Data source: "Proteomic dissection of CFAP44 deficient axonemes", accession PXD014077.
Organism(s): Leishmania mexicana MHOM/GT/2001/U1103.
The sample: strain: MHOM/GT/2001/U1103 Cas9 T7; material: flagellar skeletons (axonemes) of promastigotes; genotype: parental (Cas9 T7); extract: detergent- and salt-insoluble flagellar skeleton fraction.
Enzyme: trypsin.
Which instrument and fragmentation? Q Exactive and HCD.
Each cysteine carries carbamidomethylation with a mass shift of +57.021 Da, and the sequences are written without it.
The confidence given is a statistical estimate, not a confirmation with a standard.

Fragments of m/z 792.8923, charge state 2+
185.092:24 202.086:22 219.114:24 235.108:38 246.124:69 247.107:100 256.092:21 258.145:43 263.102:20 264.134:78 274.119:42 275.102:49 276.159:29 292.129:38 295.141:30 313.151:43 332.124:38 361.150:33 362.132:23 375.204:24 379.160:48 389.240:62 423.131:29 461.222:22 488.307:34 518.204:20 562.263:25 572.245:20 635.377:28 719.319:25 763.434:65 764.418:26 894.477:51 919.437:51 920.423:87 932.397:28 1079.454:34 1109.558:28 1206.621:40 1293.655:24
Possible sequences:
  QYSPSQMGAFVLEK | 0.99
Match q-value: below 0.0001; Order not fixed by the main ion series: Q1-Y2, S5-Q6, G8-A9, E13-K14
Peak labels: {"internal SP": 185.092, "internal AF": 219.114, "y2-H2O": 258.145, "a2": 264.134, "b2-H2O": 274.119, "b2-NH3": 275.102, "y2": 276.159, "b2": 292.129, "internal PSQ-H2O": 295.141, "internal PSQ": 313.151, "b3-H2O": 361.150, "b3-NH3": 362.132, "internal GAFV": 375.204, "b3": 379.160, "y3": 389.240, "y4": 488.307, "y5": 635.377, "y7": 763.434, "y8": 894.477, "b9-H2O": 932.397, "b10-H2O": 1079.454, "y10": 1109.558, "y11": 1206.621, "y12": 1293.655}